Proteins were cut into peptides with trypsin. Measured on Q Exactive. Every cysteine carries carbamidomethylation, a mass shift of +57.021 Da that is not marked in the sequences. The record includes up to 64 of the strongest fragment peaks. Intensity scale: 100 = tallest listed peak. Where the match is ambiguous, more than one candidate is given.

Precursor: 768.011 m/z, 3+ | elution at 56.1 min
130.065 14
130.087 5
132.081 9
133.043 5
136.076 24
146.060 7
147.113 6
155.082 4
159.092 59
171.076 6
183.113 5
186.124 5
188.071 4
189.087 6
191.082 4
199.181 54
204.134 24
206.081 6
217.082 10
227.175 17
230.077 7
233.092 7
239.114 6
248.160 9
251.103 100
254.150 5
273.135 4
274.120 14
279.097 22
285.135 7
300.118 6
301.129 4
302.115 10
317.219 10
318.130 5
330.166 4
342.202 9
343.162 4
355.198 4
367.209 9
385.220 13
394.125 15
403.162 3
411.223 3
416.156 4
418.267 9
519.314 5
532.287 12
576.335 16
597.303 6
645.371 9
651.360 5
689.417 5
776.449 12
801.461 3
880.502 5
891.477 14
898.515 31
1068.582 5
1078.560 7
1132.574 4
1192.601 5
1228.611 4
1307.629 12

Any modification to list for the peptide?
Yes. Modification list: oxidation on M11.

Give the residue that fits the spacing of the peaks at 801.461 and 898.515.
Peak-to-peak difference 97.054; matches proline (P), residue mass 97.053.

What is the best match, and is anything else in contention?
  DYDWTSELCSM(ox)PGVIFHTK: almost certain

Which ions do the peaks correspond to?
251.103 is a(2)+; 159.092 is Imm-W; 898.515 is y(8)+; 136.076 is Imm-Y; 279.097 is b(2)+; 394.125 is b(3)+; 274.120 is internal LC; 385.220 is y(3)+; 532.287 is y(4)+; 217.082 is internal SE; 302.115 is internal DW; 248.160 is y(2)+; 367.209 is y(3)-H2O+; 645.371 is y(5)+; 285.135 is internal FH; 300.118 is internal TSE-H2O; 147.113 is y(1)+; 189.087 is internal TS; 171.076 is internal TS-H2O; 239.114 is internal HT; 1068.582 is y(10)-CH4SO+; 130.087 is y(1)-NH3+; 880.502 is y(8)-H2O+; 651.360 is internal PGVIFH; 254.150 is internal PGV; 133.043 is Imm-C(cam); 318.130 is internal TSE; 1132.574 is y(10)+; 330.166 is internal SEL; 1228.611 is y(11)-CH4SO+; 155.082 is internal PG; 403.162 is internal DWT; 801.461 is y(7)+
Probably mixed in: LLDNWDSLGTTLGK, charge 2, m/z 766.90; its peaks: 204.134 is y(2)+; 227.175 is b(2)+; 317.219 is y(3)+; 342.202 is b(3)+; 418.267 is y(4)+; 519.314 is y(5)+; 576.335 is y(6)+; 689.417 is y(7)+; 776.449 is y(8)+; 891.477 is y(9)+